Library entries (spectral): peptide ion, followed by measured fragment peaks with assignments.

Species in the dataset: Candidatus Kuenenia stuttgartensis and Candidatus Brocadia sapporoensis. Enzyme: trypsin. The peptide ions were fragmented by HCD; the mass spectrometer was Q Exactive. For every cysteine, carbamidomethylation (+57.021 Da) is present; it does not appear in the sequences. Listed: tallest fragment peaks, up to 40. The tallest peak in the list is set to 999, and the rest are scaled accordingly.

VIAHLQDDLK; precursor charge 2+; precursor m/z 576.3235
939.486 <268> = y8+
892.450 <172> = b8+
868.449 <162> = y7+
793.382 <164>
731.392 <350> = y6+
680.298 <246>
618.308 <144> = y5+
609.261 <224>
601.281 <93> = y5-NH3+
565.271 <66>
534.339 <123> = b5+
506.344 <63> = a5+
490.249 <77> = y4+
472.202 <179> = internal LQDD
450.245 <81> = internal AHLQ
438.270 <123>
421.254 <250> = b4+
393.259 <167> = a4+
375.223 <135> = y3+
361.197 <70>
359.119 <74> = internal QDD
341.217 <88>
322.186 <341> = internal IAH
260.196 <745> = y2+
251.149 <188> = internal HL
242.185 <106> = y2-H2O+
242.149 <88> = internal LQ
223.155 <90> = internal HL-CO
213.159 <403> = b2+
209.103 <533> = internal AH
192.076 <147>
185.164 <999> = a2+
181.108 <165> = internal AH-CO
175.118 <61>
169.133 <63>
147.112 <657> = y1+
136.087 <64>
136.075 <115>
130.086 <450> = y1-NH3+
129.102 <674> = y1-H2O+
Chance of being right: 0.99

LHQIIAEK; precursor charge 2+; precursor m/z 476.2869
459.300 <219>
448.267 <272>
419.744 <193> = y7++
379.211 <162> = b3+
369.122 <163>
313.115 <115>
299.063 <494>
295.105 <314>
291.033 <140>
276.072 <172>
258.145 <127> = y2-H2O+
251.151 <480> = b2+
239.096 <664>
234.125 <170>
225.044 <561>
223.156 <170> = a2+
223.109 <131>
221.085 <172>
219.150 <120>
175.120 <126>
167.056 <501>
166.061 <264>
149.046 <162>
149.010 <145>
147.113 <464> = y1+
136.076 <999>
130.087 <292> = y1-NH3+
129.103 <807> = y1-H2O+
120.081 <307>
112.088 <174>
110.072 <519> = immonium H
110.061 <124>
102.056 <146> = immonium E
101.072 <133> = immonium Q
86.097 <935> = immonium L/I
84.082 <737> = immonium K-NH3
84.045 <126> = immonium E-H2O
72.491 <129>
72.082 <312>
70.066 <328>
Chance of being right: 0.98

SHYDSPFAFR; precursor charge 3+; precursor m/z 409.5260
637.345 <75> = y5+
590.224 <387> = b5+
572.212 <312> = b5-H2O+
562.225 <75> = a5+
540.295 <508> = y4+
531.184 <60>
503.190 <212> = b4+
435.200 <52>
393.226 <888> = y3+
388.163 <187> = b3+
376.199 <67> = y3-NH3+
370.153 <46> = b3-H2O+
358.188 <55>
322.188 <287> = y2+
305.162 <191> = y2-NH3+
272.163 <48>
272.136 <100>
255.110 <108>
225.099 <809> = b2+
219.113 <137> = internal FA
217.134 <83>
208.072 <110>
197.105 <71> = a2+
191.118 <192> = internal FA-CO
190.098 <111>
175.120 <547> = y1+
166.087 <96>
166.062 <52>
159.092 <99>
158.093 <142> = y1-NH3+
144.102 <62>
136.076 <174> = immonium Y
129.103 <121>
120.081 <999> = immonium F
116.071 <59>
115.087 <57>
112.088 <46> = immonium R-NH3
110.072 <275> = immonium H
102.056 <61>
86.097 <54>
Chance of being right: 0.99

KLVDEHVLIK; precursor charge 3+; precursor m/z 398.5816
853.481 <37> = y7+
698.390 <88>
594.291 <60>
570.304 <38>
551.321 <176>
481.205 <60> = internal VDEH
480.283 <53>
472.351 <37> = y4+
409.247 <45>
382.137 <46> = internal DEH
373.282 <49> = y3+
361.696 <52> = b6++
353.183 <52> = b6-NH3++
310.177 <198>
301.188 <62>
290.151 <70>
272.173 <91>
267.110 <39>
260.197 <71> = y2+
247.145 <52>
242.151 <94>
219.150 <235>
219.116 <41>
213.160 <74>
207.114 <55>
199.182 <37>
197.166 <54>
185.166 <168>
175.120 <60>
147.113 <295> = y1+
143.118 <38>
136.076 <260>
130.087 <272> = y1-NH3+
129.103 <547> = y1-H2O+
120.081 <521>
110.072 <312> = immonium H
102.056 <46> = immonium E
86.097 <582> = immonium L/I
84.082 <999> = immonium K-NH3
84.045 <70> = immonium E-H2O
Chance of being right: 0.99